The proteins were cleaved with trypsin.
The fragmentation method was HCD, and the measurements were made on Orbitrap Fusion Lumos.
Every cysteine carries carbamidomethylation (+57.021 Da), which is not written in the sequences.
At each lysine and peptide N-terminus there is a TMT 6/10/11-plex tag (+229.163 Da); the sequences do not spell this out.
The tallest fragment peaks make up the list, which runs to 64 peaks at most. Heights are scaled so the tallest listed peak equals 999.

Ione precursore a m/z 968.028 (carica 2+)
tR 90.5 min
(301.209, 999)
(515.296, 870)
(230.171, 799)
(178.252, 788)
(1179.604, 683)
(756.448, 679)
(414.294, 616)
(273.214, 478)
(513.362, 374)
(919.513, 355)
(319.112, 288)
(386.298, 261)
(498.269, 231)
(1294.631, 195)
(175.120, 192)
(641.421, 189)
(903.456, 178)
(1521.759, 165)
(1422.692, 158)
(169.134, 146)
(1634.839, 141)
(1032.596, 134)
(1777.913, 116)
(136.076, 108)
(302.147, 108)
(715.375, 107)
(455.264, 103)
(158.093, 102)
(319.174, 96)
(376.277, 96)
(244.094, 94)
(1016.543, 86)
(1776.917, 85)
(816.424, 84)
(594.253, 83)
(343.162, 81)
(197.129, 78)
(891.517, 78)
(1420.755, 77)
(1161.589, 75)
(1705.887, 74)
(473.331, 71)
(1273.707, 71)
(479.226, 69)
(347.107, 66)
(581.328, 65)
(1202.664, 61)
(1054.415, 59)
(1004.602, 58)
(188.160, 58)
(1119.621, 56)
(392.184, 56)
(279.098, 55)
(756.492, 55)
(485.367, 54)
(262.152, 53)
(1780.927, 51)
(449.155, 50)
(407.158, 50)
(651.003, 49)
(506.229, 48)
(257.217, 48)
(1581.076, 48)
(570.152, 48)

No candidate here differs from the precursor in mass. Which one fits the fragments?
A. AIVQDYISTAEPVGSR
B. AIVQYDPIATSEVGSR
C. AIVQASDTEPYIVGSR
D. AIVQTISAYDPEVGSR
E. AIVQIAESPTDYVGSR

The answer is A. b and y ions matched to peaks: 22 for A, 13 for B, 11 for C, 11 for D and 11 for E.

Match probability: 0.99
Matched peaks: 301.209 b1, 515.296 y5, 230.171 whole tag, 1179.604 y11, 756.448 b5, 414.294 b2, 273.214 a1, 513.362 b3, 919.513 b6, 386.298 a2, 498.269 y5-NH3, 1294.631 y12, 175.120 y1, 641.421 b4, 903.456 y9, 1521.759 y14, 1422.692 y13, 169.134 internal-PV-CO, 1634.839 y15, 1032.596 b7, 136.076 Y immonium, 302.147 y3-NH3, 715.375 y7, 158.093 y1-NH3, 319.174 y3, 244.094 internal-QD, 1016.543 y10, 816.424 y8, 343.162 internal-VQD, 197.129 internal-PV, 891.517 a6, 1420.755 b11, 1161.589 y11-H2O, 1273.707 b10-H2O, 1202.664 b9-H2O, 1004.602 a7, 1119.621 b8, 392.184 internal-DYI, 279.098 internal-DY, 485.367 a3, 262.152 y2, 407.158 internal-QDY, 506.229 internal-VQDY